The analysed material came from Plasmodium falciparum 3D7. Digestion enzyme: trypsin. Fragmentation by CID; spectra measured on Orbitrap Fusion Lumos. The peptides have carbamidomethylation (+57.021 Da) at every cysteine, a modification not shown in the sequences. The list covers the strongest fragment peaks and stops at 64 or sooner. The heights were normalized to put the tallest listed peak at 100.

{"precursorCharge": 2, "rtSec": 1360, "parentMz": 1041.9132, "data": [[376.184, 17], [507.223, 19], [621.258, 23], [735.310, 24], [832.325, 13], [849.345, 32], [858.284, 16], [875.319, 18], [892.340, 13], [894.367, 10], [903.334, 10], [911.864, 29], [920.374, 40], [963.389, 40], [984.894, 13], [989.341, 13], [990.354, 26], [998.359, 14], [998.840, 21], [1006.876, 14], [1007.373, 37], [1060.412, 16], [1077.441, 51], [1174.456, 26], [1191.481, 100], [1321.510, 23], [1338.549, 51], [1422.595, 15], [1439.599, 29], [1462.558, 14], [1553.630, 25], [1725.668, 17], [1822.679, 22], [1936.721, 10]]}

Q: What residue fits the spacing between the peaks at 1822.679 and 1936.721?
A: Here the gap is 114.042, a match for asparagine (N) with its residue mass of 114.043.

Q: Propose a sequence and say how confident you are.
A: NENGDNTFNNNNNNMDNK
Confidence in the match: firm

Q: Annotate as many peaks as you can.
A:
376.184,y3
507.223,y4
621.258,y5
735.310,y6
832.325,y7-NH3
849.345,y7
875.319,b8-NH3
892.340,b8
911.864,y16-NH3 2+
920.374,y16 2+
963.389,y8
984.894,y17 2+
989.341,b9-NH3
1060.412,y9-NH3
1077.441,y9
1174.456,y10-NH3
1191.481,y10
1321.510,y11-NH3
1338.549,y11
1422.595,y12-NH3
1439.599,y12
1462.558,b13
1553.630,y13
1725.668,y15
1822.679,b16
1936.721,b17

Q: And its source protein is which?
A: Merozoite surface protein MSA180 (PF3D7_1014100, Q8IJQ4), residues 813 to 830.

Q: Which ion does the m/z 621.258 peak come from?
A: The identity of the m/z 621.258 peak is y5: the last 5 residues (NMDNK), charge 1+.

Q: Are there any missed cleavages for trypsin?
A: No missed cleavages.

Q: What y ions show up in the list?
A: y3, y4, y5, y6, y7, y8, y9, y10, y11, y12, y13, y15, y16 and y17.